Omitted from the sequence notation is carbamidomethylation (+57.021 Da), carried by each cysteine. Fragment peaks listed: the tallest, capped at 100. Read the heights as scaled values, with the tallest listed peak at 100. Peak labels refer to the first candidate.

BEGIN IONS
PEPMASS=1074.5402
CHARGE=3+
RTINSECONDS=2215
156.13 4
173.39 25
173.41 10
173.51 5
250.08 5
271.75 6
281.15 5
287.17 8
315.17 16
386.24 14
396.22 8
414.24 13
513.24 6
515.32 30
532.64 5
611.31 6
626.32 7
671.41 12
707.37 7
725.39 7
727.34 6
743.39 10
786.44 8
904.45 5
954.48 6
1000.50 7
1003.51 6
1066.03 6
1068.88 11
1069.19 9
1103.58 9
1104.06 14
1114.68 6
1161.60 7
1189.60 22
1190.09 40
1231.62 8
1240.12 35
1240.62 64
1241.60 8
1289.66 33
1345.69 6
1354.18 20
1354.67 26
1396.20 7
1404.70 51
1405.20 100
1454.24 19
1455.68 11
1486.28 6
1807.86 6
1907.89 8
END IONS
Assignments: 515.32 is y5; 671.41 is y7; 786.44 is y8; 904.45 is y17++; 1003.51 is y19++; 1103.58 is y21++; 1189.60 is y23++; 1240.12 is y24++; 1289.66 is y25++; 1354.18 is y26++; 1404.70 is y27++; 1454.24 is y28++; 315.17 is b4; 414.24 is b5; 743.39 is b8; 1807.86 is b18; 287.17 is y3-H2O; 1231.62 is y24-NH3++; 1345.69 is y26-NH3++; 1396.20 is y27-NH3++; 396.22 is b5-H2O; 626.32 is b7-H2O; 725.39 is b8-H2O; 386.24 is a5; 1068.88 is prec-NH3+++; 1190.09 is y23++ isotope; 1240.62 is y24++ isotope; 1405.20 is y27++ isotope
Call: GSGLVTEVTGDSIVVDYDKGQTDVN[Deamidated]GVPLGTK
Conf.: 0.90
Theoretical neutral mass: 3220.5987 Da | Mass error: +0.0 ppm | Matched intensity: 74% | Cleavages seen: 13 of 31 | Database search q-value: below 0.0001 | From protein: DNA-directed RNA polymerase subunit beta (rpoB, A0A0D8FWV3)

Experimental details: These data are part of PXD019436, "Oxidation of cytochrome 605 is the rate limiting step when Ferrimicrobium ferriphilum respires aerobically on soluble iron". Sampled organism(s): Ferrimicrobium acidiphilum DSM 19497. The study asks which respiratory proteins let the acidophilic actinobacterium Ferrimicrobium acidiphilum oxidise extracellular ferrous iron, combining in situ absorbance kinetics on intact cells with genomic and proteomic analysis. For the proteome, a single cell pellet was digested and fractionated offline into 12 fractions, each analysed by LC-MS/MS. Experimental condition: run type: fraction series; strain: DSM 19497; material: cells; fraction: basic reverse phase fraction 08. Digestion of the proteins employed trypsin. Note that the data were acquired on Orbitrap Fusion with HCD fragmentation.